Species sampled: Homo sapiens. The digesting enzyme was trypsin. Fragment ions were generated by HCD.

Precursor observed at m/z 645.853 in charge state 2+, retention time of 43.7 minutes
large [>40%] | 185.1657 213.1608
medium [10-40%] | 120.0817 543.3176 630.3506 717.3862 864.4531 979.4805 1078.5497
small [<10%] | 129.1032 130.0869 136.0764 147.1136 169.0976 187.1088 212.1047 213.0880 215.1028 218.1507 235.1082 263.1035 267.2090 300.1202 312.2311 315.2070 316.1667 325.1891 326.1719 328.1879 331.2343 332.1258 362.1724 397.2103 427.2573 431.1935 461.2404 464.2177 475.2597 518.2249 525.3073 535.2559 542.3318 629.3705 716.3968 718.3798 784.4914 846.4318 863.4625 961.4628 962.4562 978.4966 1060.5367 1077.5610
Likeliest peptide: VIVDFSSPN(deam)IAK (99%)
Modified residues: deamidation on N9
Elemental formula: C59H95N13O19
Matched intensity: 83%
Backbone bonds with an ion: 9 of 11
Protein's organism: Homo sapiens
Observed mass: 1289.691 Da
Residues whose order the peaks leave open: V1-I2, P8-N9
Ions assigned: 120.0817 -> imm. F, 129.1032 -> y(1)-H2O, 130.0869 -> y(1)-NH3, 147.1136 -> y(1), 185.1657 -> a(2), 187.1088 -> VD-CO internal, 213.0880 -> PN(deam) internal, 213.1608 -> b(2), 215.1028 -> VD internal, 218.1507 -> y(2), 235.1082 -> FS internal, 263.1035 -> DF internal, 300.1202 -> SPN(deam) internal, 312.2311 -> b(3), 326.1719 -> PN(deam)I internal, 328.1879 -> IVD internal, 331.2343 -> y(3), 362.1724 -> VDF internal, 397.2103 -> PN(deam)IA internal, 427.2573 -> b(4), 475.2597 -> IVDF internal, 543.3176 -> y(5), 630.3506 -> y(6), 717.3862 -> y(7), 846.4318 -> y(8)-H2O, 864.4531 -> y(8), 961.4628 -> y(9)-H2O, 962.4562 -> y(9)-NH3, 979.4805 -> y(9), 1060.5367 -> y(10)-H2O, 1078.5497 -> y(10)